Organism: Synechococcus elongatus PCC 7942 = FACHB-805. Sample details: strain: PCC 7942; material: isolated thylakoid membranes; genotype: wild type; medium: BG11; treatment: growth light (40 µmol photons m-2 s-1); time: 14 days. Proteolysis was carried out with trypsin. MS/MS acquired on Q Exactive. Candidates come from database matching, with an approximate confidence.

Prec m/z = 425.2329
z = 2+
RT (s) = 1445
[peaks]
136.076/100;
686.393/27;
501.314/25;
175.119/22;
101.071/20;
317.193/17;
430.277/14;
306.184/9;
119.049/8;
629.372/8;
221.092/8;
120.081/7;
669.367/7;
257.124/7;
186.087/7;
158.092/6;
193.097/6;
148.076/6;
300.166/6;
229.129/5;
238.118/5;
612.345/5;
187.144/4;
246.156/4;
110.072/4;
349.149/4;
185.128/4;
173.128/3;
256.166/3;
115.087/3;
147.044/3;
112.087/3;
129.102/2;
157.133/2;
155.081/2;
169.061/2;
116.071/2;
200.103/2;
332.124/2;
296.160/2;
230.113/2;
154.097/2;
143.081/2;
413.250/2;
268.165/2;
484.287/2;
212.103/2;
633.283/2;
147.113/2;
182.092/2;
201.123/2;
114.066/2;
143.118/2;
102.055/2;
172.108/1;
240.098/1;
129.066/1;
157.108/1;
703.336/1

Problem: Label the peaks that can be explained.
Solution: 101.07 [Imm-Q] | 112.09 [Imm-R-NH3] | 115.09 [int AA-CO] | 136.08 [Imm-Y] | 143.08 [int AA] | 157.11 [y1-H2O+] | 157.13 [int AI-CO] | 158.09 [y1-NH3+] | 172.11 [int QA-CO] | 175.12 [y1+] | 185.13 [int AI] | 186.09 [int GQ] | 193.10 [a2+] | 200.10 [int QA] | 221.09 [b2+] | 229.13 [y2-NH3+] | 246.16 [y2+] | 256.17 [int AIA] | 257.12 [int GQA] | 300.17 [y3-NH3+] | 317.19 [y3+] | 332.12 [b3-NH3+] | 349.15 [b3+] | 413.25 [y4-NH3+] | 430.28 [y4+] | 484.29 [y5-NH3+] | 501.31 [y5+] | 612.35 [y6-NH3+] | 629.37 [y6+] | 669.37 [y7-NH3+] | 686.39 [y7+]

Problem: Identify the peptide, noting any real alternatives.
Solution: YGQAIAAR, probability 99%